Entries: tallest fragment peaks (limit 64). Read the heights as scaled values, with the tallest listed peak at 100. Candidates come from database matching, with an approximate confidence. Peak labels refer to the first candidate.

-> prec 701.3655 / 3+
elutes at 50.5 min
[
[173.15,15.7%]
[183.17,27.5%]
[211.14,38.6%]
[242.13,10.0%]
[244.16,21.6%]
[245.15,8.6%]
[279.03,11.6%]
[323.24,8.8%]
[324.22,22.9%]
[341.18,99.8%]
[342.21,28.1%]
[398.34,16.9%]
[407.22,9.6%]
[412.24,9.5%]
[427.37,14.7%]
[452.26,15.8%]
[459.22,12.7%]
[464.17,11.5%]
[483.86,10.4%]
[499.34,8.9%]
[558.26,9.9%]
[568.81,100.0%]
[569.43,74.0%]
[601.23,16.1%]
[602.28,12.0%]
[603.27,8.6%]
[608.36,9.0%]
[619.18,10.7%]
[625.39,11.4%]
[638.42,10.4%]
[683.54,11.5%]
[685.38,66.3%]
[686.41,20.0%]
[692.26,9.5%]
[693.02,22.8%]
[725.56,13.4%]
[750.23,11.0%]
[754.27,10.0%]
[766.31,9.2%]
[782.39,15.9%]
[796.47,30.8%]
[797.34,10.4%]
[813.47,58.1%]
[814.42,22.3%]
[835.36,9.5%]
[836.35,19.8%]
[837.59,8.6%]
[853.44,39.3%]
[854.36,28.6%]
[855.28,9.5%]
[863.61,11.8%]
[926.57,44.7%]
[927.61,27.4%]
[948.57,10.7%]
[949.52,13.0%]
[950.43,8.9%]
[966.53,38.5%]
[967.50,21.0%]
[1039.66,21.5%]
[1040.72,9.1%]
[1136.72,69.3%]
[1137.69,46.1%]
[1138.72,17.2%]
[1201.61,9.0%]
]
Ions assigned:
244.16	y2+ +PK
341.18	y3+ +P
412.24	y4+ +A
499.34	y5+ +S
685.38	y7+ +GE
813.47	y8+ +Q
407.22	y8++
926.57	y9+ +I
1039.66	y10+ +L
1136.72	y11+ +P
568.81	y11++
625.39	y12++ +L
782.39	b6+
853.44	b7+ +A
966.53	b8+ +L
323.24	y3-H2O+
324.22	y3-NH3+
796.47	y8-NH3+
948.57	b8-H2O+
949.52	b8-NH3+
686.41	y7+ M+1
797.34	y8-NH3+ M+1
814.42	y8+ M+1
927.61	y9+ M+1
950.43	b8-NH3+ M+1
967.50	b8+ M+1
1040.72	y10+ M+1
1137.69	y11+ M+1
Proposed peptide: QEFVDYALPLIQGESAPPK
Confidence: 0.99
Formula: C97H148N22O30; Share of listed intensity explained: 60%; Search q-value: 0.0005; Source protein: Pyrophosphate--fructose 6-phosphate 1-phosphotransferase (pfp, B8I4R1); Residues: 380-398; Organism: Ruminiclostridium cellulolyticum; Measured neutral mass: 2101.075 Da; Residues whose order the peaks leave open: Q1-Y6, G13-E14, P18-K19

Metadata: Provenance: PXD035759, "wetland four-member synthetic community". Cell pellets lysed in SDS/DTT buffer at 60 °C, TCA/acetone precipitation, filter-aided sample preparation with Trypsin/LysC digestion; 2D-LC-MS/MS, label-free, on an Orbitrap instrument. Experimental condition: organism: Ruminiclostridium cellulolyticum + Desulfovibrio vulgaris + Methanospirillum hungatei + Methanosaeta concilii; strain: H10 + Hildenborough + JF-1 + GP6; material: cells (quad-culture cell pellet); medium: modified VM medium with 10 g/L cellulose. Enzymatic digestion was performed using trypsin. Setup: LTQ Orbitrap Elite, HCD. Fragment m/z values are accurate only to about 0.5.